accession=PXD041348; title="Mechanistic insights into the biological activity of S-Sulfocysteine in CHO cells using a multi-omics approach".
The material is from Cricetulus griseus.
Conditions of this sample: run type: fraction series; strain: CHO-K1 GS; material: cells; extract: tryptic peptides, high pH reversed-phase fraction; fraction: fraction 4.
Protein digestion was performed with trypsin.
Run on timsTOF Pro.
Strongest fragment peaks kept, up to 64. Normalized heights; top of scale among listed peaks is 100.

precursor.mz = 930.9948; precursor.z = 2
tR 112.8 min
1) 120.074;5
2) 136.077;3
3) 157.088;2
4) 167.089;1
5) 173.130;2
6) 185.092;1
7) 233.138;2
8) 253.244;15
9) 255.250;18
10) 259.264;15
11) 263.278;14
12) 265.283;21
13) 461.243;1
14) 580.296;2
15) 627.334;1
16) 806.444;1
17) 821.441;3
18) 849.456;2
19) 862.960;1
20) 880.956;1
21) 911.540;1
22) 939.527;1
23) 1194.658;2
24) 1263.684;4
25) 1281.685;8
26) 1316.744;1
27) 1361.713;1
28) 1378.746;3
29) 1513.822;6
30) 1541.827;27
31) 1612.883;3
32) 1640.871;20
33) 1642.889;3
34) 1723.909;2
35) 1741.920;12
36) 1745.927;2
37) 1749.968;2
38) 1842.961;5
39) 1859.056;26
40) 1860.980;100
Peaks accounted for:
ion	m/z
y5+	580.296
b5+	939.527
b8+ +PAS	1194.658
b9+ +S	1281.685
b10+ +P	1378.746
b12+ +YV	1640.871
b13+ +T	1741.920
b9-H2O+	1263.684
b10-NH3+	1361.713
b13-H2O+	1723.909
b13-NH3++	862.960
a5+	911.540
a12+	1612.883
p+	1860.980
imm Y	136.077
Call: (+304.21)-FRPSFPASSPYVTT
ID confidence: very high
Chemical formula: C81[13C]7H130N18[15N]2O24
Mass error: +0.4 ppm
Matched intensity: 48%
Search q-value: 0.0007
Precursor neutral mass: 1859.975 Da
Termini: one end was not made by the enzyme
Stretches of unproven order: F1-F5, P6-S8, Y11-V12